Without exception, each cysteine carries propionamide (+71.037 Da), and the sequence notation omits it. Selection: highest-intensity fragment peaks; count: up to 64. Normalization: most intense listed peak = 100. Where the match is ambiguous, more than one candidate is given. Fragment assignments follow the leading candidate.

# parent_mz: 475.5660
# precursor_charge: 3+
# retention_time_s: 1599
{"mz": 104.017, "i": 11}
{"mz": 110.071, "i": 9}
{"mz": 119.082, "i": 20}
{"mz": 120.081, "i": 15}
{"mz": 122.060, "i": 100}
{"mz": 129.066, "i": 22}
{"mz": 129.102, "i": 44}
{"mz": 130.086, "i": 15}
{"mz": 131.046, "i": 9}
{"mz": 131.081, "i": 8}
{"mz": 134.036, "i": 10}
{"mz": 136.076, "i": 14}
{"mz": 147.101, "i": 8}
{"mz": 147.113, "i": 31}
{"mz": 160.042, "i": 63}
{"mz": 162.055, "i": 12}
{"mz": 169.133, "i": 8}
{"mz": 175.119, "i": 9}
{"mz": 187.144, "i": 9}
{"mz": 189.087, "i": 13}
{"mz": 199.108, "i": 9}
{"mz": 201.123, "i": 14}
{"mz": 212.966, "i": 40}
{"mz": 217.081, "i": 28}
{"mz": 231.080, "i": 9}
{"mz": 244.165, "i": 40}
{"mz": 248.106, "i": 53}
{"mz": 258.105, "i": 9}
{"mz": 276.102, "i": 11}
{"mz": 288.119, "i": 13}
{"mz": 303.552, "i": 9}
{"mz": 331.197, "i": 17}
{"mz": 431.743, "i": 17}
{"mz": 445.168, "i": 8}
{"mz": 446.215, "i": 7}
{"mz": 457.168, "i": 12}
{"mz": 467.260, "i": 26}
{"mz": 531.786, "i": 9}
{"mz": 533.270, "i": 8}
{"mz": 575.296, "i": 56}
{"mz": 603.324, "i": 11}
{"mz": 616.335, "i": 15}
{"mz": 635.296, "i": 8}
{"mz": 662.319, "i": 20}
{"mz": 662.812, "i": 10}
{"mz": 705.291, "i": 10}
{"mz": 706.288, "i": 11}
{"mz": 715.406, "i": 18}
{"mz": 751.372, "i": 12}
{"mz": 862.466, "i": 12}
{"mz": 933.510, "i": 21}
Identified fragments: 147.113: y1; 331.197: y3; 616.335: y5; 715.406: y6; 862.466: y7; 431.743: y7(2+); 933.510: y8; 467.260: y8(2+); 531.786: y9(2+); 575.296: y10(2+); 662.319: y11(2+); 276.102: b2; 129.102: y1-H2O; 130.086: y1-NH3; 248.106: a2; 288.119: internal SEA; 120.081: imm. F
Top candidate: TCSEAFVREPSK (prob. 99%)
Modified residues: only the fixed ones
Calculated mass: 1423.6766 Da
Error: -0.3 ppm
Matched intensity: 40%
Bonds covered: 9 of 11
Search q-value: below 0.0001
Source protein: Carnitine O-palmitoyltransferase 2, mitochondrial (CPT2, Q2KJB7)

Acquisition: Sample: Bos taurus. The sample: strain: German Holstein; material: kidney cortex and medulla; medium: total mixed ration, 15% crude protein. The proteins underwent trypsin digestion. MS used: Q Exactive HF.